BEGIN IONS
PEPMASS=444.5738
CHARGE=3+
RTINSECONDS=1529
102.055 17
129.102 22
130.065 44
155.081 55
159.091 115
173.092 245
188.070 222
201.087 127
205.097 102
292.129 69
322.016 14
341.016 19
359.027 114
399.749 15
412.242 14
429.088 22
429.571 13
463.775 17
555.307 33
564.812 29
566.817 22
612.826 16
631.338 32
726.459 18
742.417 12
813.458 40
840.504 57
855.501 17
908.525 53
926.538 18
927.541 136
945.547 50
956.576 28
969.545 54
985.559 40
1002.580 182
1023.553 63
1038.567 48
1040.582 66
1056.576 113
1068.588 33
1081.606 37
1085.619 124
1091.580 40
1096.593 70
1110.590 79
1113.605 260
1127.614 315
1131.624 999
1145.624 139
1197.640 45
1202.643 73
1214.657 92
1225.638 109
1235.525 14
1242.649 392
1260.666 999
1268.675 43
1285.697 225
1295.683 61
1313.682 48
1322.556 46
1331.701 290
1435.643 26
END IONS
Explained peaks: 102.055 (imm E), 159.091 (imm W), 173.092 (a(2)), 201.087 (b(2)), 205.097 (y(1)), 292.129 (y(2)), 463.775 (b(8)++), 555.307 (b(10)-H2O++), 813.458 (b(7)), 908.525 (b(8)-H2O), 926.538 (b(8)), 985.559 (y(8)-NH3), 1002.580 (y(8)), 1023.553 (b(9)-NH3), 1040.582 (b(9)), 1110.590 (b(10)-NH3), 1113.605 (y(9)-H2O), 1127.614 (b(10)), 1131.624 (y(9)), 1242.649 (y(10)-H2O), 1260.666 (y(10)), 1331.701 (parent)
Putative IDs:
1. AEEARKKINSW: 99%
Mods: none | Chemical formula: C58H94N18O18 | Monoisotopic mass: 1330.6993 Da | Share of listed intensity explained: 65% | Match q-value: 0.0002 | Precursor neutral mass: 1330.700 Da | Residues the ladder does not order: A4-K7

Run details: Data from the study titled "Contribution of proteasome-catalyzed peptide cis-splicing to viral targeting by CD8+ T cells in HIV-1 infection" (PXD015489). The specimen is from Homo sapiens. Recorded for this sample: strain: C8166; material: T cell line cells; treatment: HIV-1 IIIB infection; extract: HLA class I-bound peptides (W6/32 immunoprecipitation). Measurement was carried out with no protease digestion. Note that the instrument was Orbitrap Fusion Lumos.